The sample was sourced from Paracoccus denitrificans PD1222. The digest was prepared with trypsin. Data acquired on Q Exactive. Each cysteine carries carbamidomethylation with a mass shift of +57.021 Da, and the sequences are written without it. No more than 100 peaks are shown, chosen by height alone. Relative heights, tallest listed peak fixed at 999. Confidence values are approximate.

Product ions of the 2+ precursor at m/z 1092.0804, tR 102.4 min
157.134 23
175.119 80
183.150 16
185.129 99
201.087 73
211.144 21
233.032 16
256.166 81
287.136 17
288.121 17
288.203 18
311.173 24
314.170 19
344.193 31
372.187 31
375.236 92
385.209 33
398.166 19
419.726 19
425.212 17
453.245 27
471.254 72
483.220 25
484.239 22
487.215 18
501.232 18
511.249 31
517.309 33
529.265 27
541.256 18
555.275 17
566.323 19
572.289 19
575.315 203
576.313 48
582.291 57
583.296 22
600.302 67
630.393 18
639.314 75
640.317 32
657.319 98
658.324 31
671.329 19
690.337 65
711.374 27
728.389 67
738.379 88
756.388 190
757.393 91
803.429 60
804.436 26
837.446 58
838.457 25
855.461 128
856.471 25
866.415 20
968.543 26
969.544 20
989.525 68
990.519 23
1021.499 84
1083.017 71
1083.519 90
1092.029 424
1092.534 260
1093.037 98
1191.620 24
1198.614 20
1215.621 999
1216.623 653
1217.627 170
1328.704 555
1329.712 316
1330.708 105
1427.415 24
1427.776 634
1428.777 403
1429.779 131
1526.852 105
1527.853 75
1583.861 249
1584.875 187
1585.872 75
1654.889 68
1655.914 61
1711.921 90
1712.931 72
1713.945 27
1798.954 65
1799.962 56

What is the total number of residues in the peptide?
Length: 22 residues.

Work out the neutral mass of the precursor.
2182.146 Da. Working: subtract the proton mass 1.00728 from the m/z, then multiply by 2.

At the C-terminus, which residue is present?
R, arginine.

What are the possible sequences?
- ALAESGAGVVLPESVLDAESLR (confidence 0.99)

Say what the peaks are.
y1 (175.119), y2 (288.203), y3 (375.236), y5 (575.315), y6 (690.337), y7 (803.429), y9 (989.525), y11 (1215.621), y12 (1328.704), y13 (1427.776), y14 (1526.852), y15 (1583.861), y16 (1654.889), y17 (1711.921), y18 (1798.954), b2 (185.129), b3 (256.166), b4 (385.209), b6 (529.265), b7 (600.302), b8 (657.319), b9 (756.388), b10 (855.461), b11 (968.543), b6-H2O (511.249), b7-H2O (582.291), b8-H2O (639.314), b9-H2O (738.379), b10-H2O (837.446), a2 (157.134), a9 (728.389), int. LP-CO (183.150), int. AE (201.087), int. LP (211.144), int. AES (288.121), int. LAE (314.170), b7-H2O 13C (583.296), b8-H2O 13C (640.317), b8 13C (658.324), b9 13C (757.393), y7 13C (804.436), b10-H2O 13C (838.457), b10 13C (856.471), b11 13C (969.544), y11 13C (1216.623), y11 13C2 (1217.627), y12 13C (1329.712), y12 13C2 (1330.708), y13 13C (1428.777), y13 13C2 (1429.779), y14 13C (1527.853), y15 13C (1584.875), y15 13C2 (1585.872), y17 13C (1712.931), y17 13C2 (1713.945), y18 13C (1799.962)

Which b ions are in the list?
b2, b3, b4, b6, b7, b8, b9, b10 and b11.

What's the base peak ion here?
Identity of m/z 1215.621: y11 - the last 11 residues (PESVLDAESLR), charge 1+.

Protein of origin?
UDP-N-acetylglucosamine--N-acetylmuramyl-(pentapeptide) pyrophosphoryl-undecaprenol N-acetylglucosamine transferase (murG, A1BAL5), residues 300 to 321.

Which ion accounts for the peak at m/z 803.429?
Peak m/z 803.429 -> y7: the last 7 residues (LDAESLR), charge 1+.